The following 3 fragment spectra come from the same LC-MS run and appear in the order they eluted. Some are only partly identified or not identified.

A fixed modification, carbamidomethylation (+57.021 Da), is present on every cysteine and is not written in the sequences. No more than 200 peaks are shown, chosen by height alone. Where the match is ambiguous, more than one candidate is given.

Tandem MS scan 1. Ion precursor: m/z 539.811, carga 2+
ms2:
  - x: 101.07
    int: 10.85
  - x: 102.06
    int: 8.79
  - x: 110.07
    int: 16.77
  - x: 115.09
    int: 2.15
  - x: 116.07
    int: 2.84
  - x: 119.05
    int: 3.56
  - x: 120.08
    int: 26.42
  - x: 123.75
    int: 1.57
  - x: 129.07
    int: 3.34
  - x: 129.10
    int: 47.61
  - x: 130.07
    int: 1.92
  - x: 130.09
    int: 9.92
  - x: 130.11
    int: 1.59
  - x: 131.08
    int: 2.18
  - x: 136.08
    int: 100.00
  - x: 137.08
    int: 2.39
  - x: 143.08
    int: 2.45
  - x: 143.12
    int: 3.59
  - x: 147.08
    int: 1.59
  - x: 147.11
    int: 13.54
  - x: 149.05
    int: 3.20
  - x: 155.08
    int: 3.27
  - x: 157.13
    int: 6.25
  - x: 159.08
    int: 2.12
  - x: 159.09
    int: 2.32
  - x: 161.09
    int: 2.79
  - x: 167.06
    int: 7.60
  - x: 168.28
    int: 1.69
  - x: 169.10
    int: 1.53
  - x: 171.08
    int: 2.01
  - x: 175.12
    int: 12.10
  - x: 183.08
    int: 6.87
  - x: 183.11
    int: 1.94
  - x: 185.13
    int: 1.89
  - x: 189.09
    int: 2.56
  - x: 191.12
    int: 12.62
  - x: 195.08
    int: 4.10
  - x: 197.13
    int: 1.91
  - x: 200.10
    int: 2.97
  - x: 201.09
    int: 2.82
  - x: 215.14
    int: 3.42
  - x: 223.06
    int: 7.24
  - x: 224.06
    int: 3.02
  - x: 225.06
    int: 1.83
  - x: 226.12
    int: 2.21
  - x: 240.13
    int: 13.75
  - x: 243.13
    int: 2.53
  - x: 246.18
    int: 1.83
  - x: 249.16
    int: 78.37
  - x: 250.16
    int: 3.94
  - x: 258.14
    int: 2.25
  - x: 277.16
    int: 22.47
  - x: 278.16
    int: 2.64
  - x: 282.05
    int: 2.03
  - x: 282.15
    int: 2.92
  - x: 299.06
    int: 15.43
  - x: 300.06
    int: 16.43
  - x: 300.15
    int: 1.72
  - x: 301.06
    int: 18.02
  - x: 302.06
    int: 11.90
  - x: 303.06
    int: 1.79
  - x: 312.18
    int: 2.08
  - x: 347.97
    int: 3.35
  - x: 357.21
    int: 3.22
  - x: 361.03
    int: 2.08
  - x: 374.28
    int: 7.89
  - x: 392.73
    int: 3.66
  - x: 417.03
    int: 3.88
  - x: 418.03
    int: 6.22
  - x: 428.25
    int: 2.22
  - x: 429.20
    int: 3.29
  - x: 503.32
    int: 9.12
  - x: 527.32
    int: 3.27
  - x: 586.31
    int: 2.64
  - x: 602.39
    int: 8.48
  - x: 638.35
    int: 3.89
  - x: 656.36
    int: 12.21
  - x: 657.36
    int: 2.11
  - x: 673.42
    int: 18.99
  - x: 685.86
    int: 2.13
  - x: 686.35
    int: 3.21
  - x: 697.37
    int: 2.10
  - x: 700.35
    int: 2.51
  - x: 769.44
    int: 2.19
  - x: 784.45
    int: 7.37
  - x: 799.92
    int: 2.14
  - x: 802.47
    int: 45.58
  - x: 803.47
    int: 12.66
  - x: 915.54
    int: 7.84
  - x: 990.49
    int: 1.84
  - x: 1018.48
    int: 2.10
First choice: YLEAVEKVK 99%
Elemental formula: C50H83N11O15; Monoisotopic mass: 1077.6070 Da
Annotated peaks: 147.11 (y1 +K), 246.18 (y2 +V), 374.28 (y3 +K), 503.32 (y4 +E), 602.39 (y5 +V), 673.42 (y6 +A), 802.47 (y7 +E), 915.54 (y8 +L), 277.16 (b2 +YL), 129.10 (y1-H2O), 130.09 (y1-NH3), 784.45 (y7-H2O), 392.73 (y7-H2O++), 249.16 (a2), 183.08 (int EA-H2O), 201.09 (int EA), 215.14 (int LE-CO), 240.13 (int EK-H2O), 243.13 (int LE), 258.14 (int EK), 357.21 (int VEK), 428.25 (int AVEK), 429.20 (int EAVE), 102.06 (Imm-E), 136.08 (Imm-Y), 130.11 (y1-H2O isotope), 137.08 (Imm-Y isotope), 250.16 (a2 isotope), 278.16 (b2 isotope), 803.47 (y7 isotope)

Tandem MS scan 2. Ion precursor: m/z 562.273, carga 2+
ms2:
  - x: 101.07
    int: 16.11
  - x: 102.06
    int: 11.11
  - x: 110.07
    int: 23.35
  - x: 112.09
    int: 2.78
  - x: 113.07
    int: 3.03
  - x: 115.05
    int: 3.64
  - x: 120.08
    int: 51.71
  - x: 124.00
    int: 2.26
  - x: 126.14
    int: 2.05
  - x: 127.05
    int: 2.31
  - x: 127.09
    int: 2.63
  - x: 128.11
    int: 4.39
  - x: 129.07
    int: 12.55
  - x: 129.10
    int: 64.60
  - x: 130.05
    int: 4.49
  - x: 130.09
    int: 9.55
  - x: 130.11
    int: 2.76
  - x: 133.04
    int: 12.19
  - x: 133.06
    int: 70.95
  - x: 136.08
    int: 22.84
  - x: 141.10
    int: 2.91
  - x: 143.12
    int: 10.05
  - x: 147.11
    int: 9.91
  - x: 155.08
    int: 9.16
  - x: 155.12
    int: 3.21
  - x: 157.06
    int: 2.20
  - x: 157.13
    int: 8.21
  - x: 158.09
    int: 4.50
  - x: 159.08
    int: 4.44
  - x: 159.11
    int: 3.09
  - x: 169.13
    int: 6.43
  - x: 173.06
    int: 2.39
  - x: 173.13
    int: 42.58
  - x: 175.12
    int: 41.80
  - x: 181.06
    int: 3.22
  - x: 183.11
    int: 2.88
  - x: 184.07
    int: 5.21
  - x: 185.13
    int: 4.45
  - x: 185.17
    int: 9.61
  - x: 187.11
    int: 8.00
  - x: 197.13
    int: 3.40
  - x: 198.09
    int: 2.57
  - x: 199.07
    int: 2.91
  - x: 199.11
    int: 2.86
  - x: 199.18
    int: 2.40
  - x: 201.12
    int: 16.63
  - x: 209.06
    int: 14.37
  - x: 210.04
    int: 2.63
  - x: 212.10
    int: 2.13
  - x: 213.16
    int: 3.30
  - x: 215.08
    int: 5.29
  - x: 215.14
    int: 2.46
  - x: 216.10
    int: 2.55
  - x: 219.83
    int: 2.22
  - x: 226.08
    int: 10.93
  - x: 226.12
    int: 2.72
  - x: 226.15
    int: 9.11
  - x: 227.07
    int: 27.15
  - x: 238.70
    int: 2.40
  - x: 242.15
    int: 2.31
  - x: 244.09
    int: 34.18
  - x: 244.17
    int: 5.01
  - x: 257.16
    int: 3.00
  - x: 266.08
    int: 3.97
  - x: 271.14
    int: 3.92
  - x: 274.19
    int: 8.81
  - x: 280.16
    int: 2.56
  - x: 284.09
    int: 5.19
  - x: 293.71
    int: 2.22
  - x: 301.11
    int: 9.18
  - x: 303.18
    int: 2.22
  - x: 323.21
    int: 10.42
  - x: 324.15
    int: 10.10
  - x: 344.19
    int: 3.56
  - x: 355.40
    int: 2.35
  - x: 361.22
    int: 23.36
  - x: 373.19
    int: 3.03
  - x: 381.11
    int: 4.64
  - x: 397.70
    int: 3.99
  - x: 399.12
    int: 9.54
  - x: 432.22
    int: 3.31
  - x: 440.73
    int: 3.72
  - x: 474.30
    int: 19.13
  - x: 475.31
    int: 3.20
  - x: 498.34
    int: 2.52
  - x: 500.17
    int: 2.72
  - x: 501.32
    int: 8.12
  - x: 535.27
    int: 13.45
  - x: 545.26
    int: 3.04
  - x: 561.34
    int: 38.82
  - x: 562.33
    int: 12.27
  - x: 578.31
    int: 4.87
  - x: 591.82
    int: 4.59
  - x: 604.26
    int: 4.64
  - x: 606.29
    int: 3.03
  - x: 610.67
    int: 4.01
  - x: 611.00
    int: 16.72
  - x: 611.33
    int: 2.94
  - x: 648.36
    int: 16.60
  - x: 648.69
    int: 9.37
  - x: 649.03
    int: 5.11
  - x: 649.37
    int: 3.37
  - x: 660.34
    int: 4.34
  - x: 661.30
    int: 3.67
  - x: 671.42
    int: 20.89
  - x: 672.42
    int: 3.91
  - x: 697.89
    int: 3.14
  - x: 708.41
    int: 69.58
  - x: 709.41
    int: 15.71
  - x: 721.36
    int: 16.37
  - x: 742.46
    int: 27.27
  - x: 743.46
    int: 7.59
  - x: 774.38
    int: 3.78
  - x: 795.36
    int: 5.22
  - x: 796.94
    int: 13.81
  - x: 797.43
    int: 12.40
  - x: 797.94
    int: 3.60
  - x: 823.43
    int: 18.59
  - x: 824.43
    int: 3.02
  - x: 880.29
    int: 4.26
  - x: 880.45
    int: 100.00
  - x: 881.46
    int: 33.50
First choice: NQ[Deamidated]GDFSLSVR 70%; alternatively N[Deamidated]QGDFSLSVR 25%
The peaks do not settle the modification site.
Annotated peaks (best match): 175.12 (y1 +R), 274.19 (y2 +V), 361.22 (y3 +S), 474.30 (y4 +L), 708.41 (y6 +FS), 823.43 (y7 +D), 880.45 (y8 +G), 440.73 (y8++), 244.09 (b2 +NQ[Deamidated]), 301.11 (b3 +G), 158.09 (y1-NH3), 257.16 (y2-NH3), 344.19 (y3-NH3), 432.22 (y8-NH3++), 226.08 (b2-H2O), 227.07 (b2-NH3), 284.09 (b3-NH3), 399.12 (b4-NH3), 216.10 (a2), 112.09 (Imm-R-NH3), 120.08 (Imm-F), 475.31 (y4 isotope), 709.41 (y6 isotope), 881.46 (y8 isotope)

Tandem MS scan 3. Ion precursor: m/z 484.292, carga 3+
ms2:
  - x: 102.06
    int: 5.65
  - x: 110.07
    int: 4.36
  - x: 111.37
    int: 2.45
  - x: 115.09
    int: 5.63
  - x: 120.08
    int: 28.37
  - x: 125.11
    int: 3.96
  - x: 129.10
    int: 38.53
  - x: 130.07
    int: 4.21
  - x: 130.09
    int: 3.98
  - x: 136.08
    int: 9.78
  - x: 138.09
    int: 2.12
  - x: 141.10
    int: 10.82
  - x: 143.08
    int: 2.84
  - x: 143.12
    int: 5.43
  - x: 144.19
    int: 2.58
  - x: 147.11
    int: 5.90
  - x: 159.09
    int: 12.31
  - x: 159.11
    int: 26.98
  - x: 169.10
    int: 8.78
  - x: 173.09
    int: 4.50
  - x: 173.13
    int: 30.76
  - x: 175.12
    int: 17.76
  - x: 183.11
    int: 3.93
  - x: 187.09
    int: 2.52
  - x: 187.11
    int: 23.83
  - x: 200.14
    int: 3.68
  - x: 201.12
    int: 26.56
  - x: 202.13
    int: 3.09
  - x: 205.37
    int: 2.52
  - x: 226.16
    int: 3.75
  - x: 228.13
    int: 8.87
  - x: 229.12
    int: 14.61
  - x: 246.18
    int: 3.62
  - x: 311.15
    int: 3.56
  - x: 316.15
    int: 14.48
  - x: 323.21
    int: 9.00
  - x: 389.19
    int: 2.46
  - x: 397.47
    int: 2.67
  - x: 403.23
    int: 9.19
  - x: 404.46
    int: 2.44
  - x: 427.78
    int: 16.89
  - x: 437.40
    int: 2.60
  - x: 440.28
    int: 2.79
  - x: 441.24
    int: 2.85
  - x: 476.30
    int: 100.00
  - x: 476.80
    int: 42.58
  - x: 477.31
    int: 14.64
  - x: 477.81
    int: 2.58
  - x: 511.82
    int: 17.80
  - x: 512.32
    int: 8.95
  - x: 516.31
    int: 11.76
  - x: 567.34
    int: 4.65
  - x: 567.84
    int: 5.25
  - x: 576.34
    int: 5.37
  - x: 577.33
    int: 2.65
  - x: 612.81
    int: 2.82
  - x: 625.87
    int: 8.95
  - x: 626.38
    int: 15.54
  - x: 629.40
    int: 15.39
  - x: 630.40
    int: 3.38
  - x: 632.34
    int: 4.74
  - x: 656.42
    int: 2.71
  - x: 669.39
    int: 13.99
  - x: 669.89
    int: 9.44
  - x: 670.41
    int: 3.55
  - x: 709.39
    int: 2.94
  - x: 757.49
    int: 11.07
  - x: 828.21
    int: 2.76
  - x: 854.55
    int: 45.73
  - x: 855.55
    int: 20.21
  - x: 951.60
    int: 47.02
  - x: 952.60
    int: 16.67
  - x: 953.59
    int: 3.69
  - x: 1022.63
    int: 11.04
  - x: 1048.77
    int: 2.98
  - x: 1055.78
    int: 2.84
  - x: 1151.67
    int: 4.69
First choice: LSVEAPPKILVER 99%
Elemental formula: C66H115N17O19; Monoisotopic mass: 1449.8555 Da
Annotated peaks: 175.12 (y1 +R), 403.23 (y3 +VE), 516.31 (y4 +L), 629.40 (y5 +I), 757.49 (y6 +K), 854.55 (y7 +P), 427.78 (y7++), 951.60 (y8 +P), 476.30 (y8++), 1022.63 (y9 +A), 511.82 (y9++), 1151.67 (y10 +E), 576.34 (y10++), 625.87 (y11++ +V), 669.39 (y12++ +S), 201.12 (b2 +LS), 567.34 (y10-H2O++), 567.84 (y10-NH3++), 183.11 (b2-H2O), 173.13 (a2), 141.10 (int AP-CO), 159.11 (int SV-CO), 169.10 (int AP), 187.11 (int SV), 226.16 (int PK), 229.12 (int VE), 316.15 (int SVE), 323.21 (int PPK), 102.06 (Imm-E), 202.13 (b2 isotope), 476.80 (y8++ isotope), 477.31 (y8++ 2nd isotope), 477.81 (y8++ 3rd isotope), 512.32 (y9++ isotope), 630.40 (y5 isotope), 669.89 (y12++ isotope), 855.55 (y7 isotope), 952.60 (y8 isotope)

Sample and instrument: This sample is of Homo sapiens origin. The study maps proteome changes in primary human peripheral blood mononuclear cells after inflammatory stimulation and after additional treatment with the anti-inflammatory drug dexamethasone. This dataset holds only the cytoplasmic protein fractions of stimulated, dexamethasone-treated cells from three donors, each measured in several runs. Sample details: material: peripheral blood mononuclear cells; treatment: inflammatory stimulation plus dexamethasone; extract: cytoplasmic proteins. The digesting enzyme was trypsin. Fragmentation method: HCD.